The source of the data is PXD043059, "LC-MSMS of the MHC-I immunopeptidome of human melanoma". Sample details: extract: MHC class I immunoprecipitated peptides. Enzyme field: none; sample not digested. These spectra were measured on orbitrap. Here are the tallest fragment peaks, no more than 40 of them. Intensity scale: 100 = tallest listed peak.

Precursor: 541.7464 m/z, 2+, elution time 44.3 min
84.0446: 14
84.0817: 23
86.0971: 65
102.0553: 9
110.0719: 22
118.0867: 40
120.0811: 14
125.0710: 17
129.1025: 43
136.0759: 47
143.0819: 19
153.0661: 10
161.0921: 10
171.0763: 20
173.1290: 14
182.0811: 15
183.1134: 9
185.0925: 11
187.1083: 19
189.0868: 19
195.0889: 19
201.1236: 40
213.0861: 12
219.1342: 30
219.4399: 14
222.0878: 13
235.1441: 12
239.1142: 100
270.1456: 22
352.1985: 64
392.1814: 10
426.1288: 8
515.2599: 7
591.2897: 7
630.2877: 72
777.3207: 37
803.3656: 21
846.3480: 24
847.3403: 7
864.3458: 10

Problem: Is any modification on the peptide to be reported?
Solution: Yes, it is modified: oxidation on M6.

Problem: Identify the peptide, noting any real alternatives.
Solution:
- THIYDM(+15.99)STV	near certain

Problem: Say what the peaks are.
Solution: immonium L/I = 86.0971, immonium H = 110.0719, y1+ = 118.0867, immonium Y = 136.0759, internal-ST-CO = 161.0921, internal-ST-H2O = 171.0763, internal-ST = 189.0868, y2-H2O+ = 201.1236, y2+ = 219.1342, b2+ = 239.1142, b3+ = 352.1985, internal-IYD = 392.1814, b4+ = 515.2599, b5+ = 630.2877, b6+ = 777.3207, b7-H2O+ = 846.3480, b7+ = 864.3458